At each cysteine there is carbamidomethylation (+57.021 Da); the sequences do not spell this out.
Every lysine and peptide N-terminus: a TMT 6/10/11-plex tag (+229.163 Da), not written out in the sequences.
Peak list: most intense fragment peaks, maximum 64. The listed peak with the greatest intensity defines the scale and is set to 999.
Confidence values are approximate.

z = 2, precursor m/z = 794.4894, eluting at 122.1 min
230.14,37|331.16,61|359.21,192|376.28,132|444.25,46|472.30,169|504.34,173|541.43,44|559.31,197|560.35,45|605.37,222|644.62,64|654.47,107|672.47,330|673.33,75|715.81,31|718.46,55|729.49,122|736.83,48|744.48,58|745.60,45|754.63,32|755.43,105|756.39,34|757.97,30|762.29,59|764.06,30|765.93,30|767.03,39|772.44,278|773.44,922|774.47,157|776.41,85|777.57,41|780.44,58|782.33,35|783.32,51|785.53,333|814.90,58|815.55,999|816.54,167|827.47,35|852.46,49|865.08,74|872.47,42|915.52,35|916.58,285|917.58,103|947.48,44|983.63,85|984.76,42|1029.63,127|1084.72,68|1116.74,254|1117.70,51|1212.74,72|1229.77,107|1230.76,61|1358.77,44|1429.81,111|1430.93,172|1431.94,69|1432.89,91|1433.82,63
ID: ELSLTPITGAK
Confidence: firm, 99%
Modifications: only the fixed ones; Elemental formula: C66[13C]8H128N14[15N]2O21; Precursor error: -0.4 ppm; Explained intensity: 74%; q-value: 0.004; Protein: Protein Wiz (WIZ, O95785); Position in protein: 1333-1343; Protein's organism: Homo sapiens; Residues whose order the peaks leave open: G9-A10
Ion assignments: {"331.16": "a1", "359.21": "b1", "376.28": "y1", "444.25": "a2", "472.30": "b2", "504.34": "y3", "541.43": "b3-H2O", "559.31": "b3", "560.35": "b3 M+1", "605.37": "y4", "654.47": "b4-H2O", "672.47": "b4", "673.33": "b4 M+1", "718.46": "y5", "755.43": "b5-H2O", "756.39": "b5-H2O M+1", "773.44": "b5", "774.47": "b5 M+1", "785.53": "parent-H2O²⁺", "815.55": "y6", "816.54": "y6 M+1", "852.46": "b6-H2O", "916.58": "y7", "917.58": "y7 M+1", "983.63": "b7", "984.76": "b7 M+1", "1029.63": "y8", "1084.72": "b8", "1116.74": "y9", "1117.70": "y9 M+1", "1229.77": "y10", "1230.76": "y10 M+1"}

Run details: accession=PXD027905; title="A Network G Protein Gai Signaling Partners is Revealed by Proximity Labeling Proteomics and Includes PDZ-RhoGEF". The sample derives from Homo sapiens. Enzyme used for proteolysis: trypsin. Fragmentation by CID; spectra measured on Orbitrap Fusion. Fragments were measured at unit resolution, so match them within 0.5 m/z.